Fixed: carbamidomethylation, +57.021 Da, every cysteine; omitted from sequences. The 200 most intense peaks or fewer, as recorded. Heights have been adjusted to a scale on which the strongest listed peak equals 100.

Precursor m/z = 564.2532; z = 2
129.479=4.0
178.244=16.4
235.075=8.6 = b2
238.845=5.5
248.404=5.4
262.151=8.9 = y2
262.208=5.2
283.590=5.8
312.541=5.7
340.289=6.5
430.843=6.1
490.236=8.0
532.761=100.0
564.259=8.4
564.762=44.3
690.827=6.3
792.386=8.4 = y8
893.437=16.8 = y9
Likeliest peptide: SM[Oxidation]TGSSLADSR (fairly high)
PTMs: oxidation on M2; Chemical formula: C42H74N14O20S; Precursor error: -0.5 ppm; Share of listed intensity explained: 16%; Bonds covered: 3 of 10; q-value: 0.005; Observed mass: 1126.492 Da; Order not shown by the fragments: S1-M2, G4-D9, S10-R11

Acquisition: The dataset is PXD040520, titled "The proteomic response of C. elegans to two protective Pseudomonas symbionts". Sample: Caenorhabditis elegans. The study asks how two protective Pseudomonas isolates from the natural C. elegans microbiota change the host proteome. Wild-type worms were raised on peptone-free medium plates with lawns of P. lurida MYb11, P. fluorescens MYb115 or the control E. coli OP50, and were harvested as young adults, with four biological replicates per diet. Sample details: material: whole body; genotype: wild type; treatment: Escherichia coli OP50 (control); time: 12 h post L4 (young adult); medium: peptone-free medium plates. The digestion used trypsin. Acquisition: HCD on Orbitrap Fusion Lumos.